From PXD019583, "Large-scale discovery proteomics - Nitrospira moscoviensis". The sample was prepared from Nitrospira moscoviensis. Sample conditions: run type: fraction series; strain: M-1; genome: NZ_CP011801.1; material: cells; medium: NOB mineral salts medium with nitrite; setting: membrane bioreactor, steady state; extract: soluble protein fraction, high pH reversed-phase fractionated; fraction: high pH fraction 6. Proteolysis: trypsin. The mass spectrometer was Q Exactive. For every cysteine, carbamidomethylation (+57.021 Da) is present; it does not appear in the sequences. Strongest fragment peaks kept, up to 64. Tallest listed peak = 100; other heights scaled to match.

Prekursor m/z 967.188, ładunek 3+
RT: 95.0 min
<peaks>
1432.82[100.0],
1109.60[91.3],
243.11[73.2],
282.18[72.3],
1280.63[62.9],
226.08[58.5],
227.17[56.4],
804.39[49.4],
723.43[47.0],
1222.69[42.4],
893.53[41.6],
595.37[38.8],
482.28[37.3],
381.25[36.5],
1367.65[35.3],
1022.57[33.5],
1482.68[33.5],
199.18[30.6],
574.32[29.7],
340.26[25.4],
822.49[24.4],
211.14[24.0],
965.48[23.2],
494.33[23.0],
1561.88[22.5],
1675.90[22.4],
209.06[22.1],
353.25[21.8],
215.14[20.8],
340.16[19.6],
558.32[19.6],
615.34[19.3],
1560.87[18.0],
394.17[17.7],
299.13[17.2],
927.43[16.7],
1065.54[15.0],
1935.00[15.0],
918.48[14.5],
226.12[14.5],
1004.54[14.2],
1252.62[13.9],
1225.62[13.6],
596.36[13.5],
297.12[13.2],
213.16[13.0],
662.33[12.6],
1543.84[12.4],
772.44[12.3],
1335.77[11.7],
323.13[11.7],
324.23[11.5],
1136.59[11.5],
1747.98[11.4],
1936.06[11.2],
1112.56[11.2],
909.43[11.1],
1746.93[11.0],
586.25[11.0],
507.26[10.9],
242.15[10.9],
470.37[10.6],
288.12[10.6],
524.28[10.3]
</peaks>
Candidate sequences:
* NQPALVLTQSTADQPLLSEAVQLGHLR (99%)
Chemical formula: C126H211N37O41
Theoretical neutral mass: 2898.5563 Da
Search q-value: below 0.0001
Protein: Putative transmembrane signal transduction receptor and sigma-54 dependent response regulator (NITMOv2_0792, A0A0K2G9E2)
Location: 111-137
Neutral mass: 2898.542 Da
Assigned peaks: 482.28 is y4; 595.37 is y5 +L; 723.43 is y6 +Q; 822.49 is y7 +V; 893.53 is y8 +A; 1022.57 is y9 +E; 1109.60 is y10 +S; 1222.69 is y11 +L; 1335.77 is y12 +L; 1432.82 is y13 +P; 1560.87 is y14 +Q; 1675.90 is y15 +D; 1746.93 is y16 +A; 1935.00 is y18 +ST; 243.11 is b2 +NQ; 340.16 is b3 +P; 524.28 is b5 +AL; 1543.84 is y14-NH3; 772.44 is y14-NH3++; 226.08 is b2-NH3; 323.13 is b3-NH3; 394.17 is b4-NH3; 507.26 is b5-NH3; 1136.59 is b11-NH3; 199.18 is internal-LL-CO; 211.14 is internal-PL; 213.16 is internal-LV; 215.14 is internal-LT; 226.12 is internal-QP; 227.17 is internal-LL; 242.15 is internal-QL; 282.18 is internal-PAL; 288.12 is internal-TAD; 324.23 is internal-PLL; 381.25 is internal-PALV; 494.33 is internal-PALVL; 1561.88 is y14 iso1